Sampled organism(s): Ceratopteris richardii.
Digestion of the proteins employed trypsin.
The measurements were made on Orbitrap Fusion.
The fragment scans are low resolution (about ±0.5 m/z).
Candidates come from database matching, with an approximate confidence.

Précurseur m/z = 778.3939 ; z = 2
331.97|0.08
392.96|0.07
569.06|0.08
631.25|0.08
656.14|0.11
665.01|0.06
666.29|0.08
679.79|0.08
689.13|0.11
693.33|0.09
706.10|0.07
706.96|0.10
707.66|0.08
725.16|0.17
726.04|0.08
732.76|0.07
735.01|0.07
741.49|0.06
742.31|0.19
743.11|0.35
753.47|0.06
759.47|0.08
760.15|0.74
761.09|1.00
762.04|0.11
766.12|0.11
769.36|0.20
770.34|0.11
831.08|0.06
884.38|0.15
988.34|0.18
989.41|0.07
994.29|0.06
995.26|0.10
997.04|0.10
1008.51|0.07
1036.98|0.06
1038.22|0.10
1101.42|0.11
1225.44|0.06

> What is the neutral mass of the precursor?
1554.773 Da, found by subtracting 1.00728 from the m/z and multiplying the difference by 2.

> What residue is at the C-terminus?
K = lysine.

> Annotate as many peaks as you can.
y3 +NAK 331.97; y5 +LW 631.25; y6 +E 760.15; y7 +A 831.08; y8 +Y 994.29; y11^2+ +LDY 693.33; b6 725.16; b9 +AEL 1038.22; b6-H2O 706.96; y12^2+ or y6-NH3 743.11; parent-H2O^2+ 769.36; b6 isotope 726.04

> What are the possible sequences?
{"AVLDYYAELWNAK": "secure, 99%"}